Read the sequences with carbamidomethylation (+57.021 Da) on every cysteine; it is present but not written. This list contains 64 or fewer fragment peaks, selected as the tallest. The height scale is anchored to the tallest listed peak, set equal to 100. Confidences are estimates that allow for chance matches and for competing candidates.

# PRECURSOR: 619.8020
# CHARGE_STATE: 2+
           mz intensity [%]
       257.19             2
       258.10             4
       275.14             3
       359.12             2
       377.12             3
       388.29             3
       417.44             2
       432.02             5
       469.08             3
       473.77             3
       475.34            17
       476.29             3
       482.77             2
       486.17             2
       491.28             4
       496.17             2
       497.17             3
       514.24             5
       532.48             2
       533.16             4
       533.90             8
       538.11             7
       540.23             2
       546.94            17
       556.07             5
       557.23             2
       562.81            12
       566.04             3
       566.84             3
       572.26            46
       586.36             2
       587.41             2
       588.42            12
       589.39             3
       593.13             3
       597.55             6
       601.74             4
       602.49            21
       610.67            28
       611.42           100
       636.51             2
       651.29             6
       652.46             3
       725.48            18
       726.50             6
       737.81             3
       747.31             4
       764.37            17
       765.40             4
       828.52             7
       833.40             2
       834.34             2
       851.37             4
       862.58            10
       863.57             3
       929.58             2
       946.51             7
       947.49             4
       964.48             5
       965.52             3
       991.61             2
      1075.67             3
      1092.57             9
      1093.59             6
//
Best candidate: CSEHHISIQK
Probability correct: 0.99
Theoretical neutral mass: 1237.5874 Da | Precursor error: +1.7 ppm | From protein: Integrin alpha-2 (Itga2, Q62469) | Species: Mus musculus | Neutral mass: 1237.589 Da
What each peak is:
  257.19 y2-H2O
  275.14 y2
  359.12 b3-H2O
  377.12 b3
  388.29 y3
  475.34 y4
  476.29 y4 13C
  486.17 a4
  496.17 b4-H2O
  514.24 b4
  546.94 b9^2
  588.42 y5
  589.39 y5 13C
  610.67 parent-H2O^2
  651.29 b5
  652.46 b5 13C
  725.48 y6
  726.50 y6 13C
  764.37 b6
  765.40 b6 13C
  833.40 b7-H2O
  851.37 b7
  862.58 y7
  863.57 y7 13C
  946.51 b8-H2O
  947.49 b8-H2O 13C
  964.48 b8
  965.52 b8 13C
  991.61 y8
  1092.57 b9
  1093.59 b9 13C

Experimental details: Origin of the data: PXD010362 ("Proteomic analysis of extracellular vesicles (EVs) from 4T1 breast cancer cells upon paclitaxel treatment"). Organism: Mus musculus. Conditions of this sample: strain: 4T1; material: extracellular vesicles; treatment: vehicle (cremophor); time: 72 h; medium: EV-depleted medium with 5% FBS. Data were collected on LTQ Orbitrap Elite. MS2 resolution: low (0.5 m/z tolerance).